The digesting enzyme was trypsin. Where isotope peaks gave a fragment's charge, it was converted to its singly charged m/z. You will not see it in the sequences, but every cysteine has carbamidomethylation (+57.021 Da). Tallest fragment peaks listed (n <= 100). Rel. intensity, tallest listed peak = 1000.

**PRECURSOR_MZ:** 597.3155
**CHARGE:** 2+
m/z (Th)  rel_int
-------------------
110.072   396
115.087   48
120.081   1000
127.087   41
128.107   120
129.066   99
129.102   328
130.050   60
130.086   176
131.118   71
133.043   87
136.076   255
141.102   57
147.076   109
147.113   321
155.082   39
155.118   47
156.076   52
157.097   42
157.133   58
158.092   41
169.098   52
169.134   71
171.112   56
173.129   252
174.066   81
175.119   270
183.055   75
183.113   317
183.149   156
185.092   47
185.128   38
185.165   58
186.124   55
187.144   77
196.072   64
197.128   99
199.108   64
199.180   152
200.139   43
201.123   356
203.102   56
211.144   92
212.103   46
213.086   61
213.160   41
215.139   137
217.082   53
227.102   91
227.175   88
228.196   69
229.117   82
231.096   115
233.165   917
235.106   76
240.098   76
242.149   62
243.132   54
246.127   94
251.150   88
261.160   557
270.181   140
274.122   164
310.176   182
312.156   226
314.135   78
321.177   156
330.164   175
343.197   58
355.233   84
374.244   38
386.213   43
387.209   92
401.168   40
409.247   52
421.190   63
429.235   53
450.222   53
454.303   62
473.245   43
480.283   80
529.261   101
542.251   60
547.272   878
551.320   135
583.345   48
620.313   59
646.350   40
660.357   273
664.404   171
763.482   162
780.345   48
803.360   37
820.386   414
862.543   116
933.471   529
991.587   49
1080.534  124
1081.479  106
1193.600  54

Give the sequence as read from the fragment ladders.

Taking the precursor at m/z 597.3155 with its charge of 2+, we get a neutral mass of 1192.616 Da.

Beginning at water plus a proton (19.018), read the y ions from the C-terminus:
y1 147.113: +128.095 = K
y3 321.177: +174.064 = perhaps S + S
y4 450.222: +129.045 = E
y5 547.272: +97.050 = P
y6 660.357: +113.085 = L/I
y7 820.386: +160.029 = C(+57.02)
y8 933.471: +113.085 = L/I
y9 1080.534: +147.063 = F
Beyond the last y ion, up to the whole peptide (MH+): 113.09 = L/I

b series, reading in from the N-terminus, initial value a proton (1.007):
b2 261.160: +260.153 = a gap consistent with F + L/I
b3 374.244: +113.084 = L/I

These steps get as far as LFLCLPE(174.064 Da)K, leaving the gaps open. L stands for leucine or isoleucine, which have the same mass.

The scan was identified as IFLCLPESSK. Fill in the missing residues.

174.064 = SS (calculated 174.064)
Peptide mass: 1192.616 Da (calculated).

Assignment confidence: 0.99
Assignments: 120.081 [imm. F], 129.102 [y1-H2O], 130.086 [y1-NH3], 133.043 [imm. C(cam)], 147.113 [y1], 233.165 [a2], 261.160 [b2], 314.135 [int PES], 321.177 [y3], 374.244 [b3], 401.168 [int PESS], 421.190 [int FLC], 450.222 [y4], 529.261 [y5-H2O], 547.272 [y5], 660.357 [y6], 803.360 [y7-NH3], 820.386 [y7], 933.471 [y8], 1080.534 [y9]